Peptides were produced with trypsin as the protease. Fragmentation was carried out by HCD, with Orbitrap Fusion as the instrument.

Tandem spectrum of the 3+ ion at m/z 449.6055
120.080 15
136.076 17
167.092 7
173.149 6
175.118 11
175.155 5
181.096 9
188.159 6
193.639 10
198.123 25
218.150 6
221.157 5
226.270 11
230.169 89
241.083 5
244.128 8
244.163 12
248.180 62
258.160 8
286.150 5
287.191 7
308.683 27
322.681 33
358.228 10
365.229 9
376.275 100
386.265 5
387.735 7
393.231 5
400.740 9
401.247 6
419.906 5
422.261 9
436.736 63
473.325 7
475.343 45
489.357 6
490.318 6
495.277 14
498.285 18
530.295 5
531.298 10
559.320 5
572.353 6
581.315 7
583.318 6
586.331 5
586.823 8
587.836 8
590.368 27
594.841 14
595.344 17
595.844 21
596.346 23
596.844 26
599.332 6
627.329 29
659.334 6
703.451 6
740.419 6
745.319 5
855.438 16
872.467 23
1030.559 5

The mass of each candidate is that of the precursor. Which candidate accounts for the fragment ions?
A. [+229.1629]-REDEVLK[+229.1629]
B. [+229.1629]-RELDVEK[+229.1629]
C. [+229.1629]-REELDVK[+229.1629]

The answer is [+229.1629]-REELDVK[+229.1629], option C. The counts of b and y ions that match are 5 for A, 4 for B and 9 for C.

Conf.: firm, 99%
Ion assignments:
376.275,y1
475.343,y2
590.368,y3
703.451,y4
193.639,b1^2
258.160,b2^2
322.681,b3^2
872.467,b5
436.736,b5^2
572.353,y3-H2O
498.285,b2-NH3
627.329,b3-NH3
740.419,b4-NH3
855.438,b5-NH3
230.169,intact tag